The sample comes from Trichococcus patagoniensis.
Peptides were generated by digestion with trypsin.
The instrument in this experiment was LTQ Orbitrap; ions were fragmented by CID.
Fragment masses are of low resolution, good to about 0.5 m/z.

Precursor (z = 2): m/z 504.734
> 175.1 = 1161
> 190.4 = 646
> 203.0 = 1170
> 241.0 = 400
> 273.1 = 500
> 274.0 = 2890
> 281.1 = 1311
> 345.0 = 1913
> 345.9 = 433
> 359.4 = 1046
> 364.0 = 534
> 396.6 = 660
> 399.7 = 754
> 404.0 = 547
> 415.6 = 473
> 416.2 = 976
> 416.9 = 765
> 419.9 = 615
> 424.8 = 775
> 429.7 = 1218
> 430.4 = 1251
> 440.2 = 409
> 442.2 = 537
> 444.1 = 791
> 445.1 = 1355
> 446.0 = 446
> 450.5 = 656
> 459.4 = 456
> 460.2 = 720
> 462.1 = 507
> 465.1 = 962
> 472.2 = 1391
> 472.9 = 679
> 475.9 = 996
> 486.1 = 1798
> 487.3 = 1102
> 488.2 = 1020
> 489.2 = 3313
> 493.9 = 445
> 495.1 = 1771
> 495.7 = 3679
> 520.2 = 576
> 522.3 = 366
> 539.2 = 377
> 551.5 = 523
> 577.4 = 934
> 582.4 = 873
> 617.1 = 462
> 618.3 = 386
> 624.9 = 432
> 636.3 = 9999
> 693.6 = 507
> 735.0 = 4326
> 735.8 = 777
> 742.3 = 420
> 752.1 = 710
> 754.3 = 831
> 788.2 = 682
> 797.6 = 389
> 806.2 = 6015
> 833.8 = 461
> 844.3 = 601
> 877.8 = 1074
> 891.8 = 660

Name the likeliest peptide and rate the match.
1) MAAVM[+15.9949]NAER - 0.99

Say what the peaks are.
y4 at 489.2, y5 at 636.3, y6 at 735.0, y7 at 806.2, b2 at 203.0, b3 at 274.0, b5 at 520.2, b6-NH3 at 617.1, y1 or a2 at 175.1, p-H2O^2 at 495.7

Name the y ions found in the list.
y4, y5, y6 and y7.

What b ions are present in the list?
b2, b3 and b5.

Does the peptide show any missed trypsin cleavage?
The peptide contains none.

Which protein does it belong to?
Malonyl CoA-acyl carrier protein transacylase (C8U37_10976, A0A2T5IKG3), residues 129 to 137.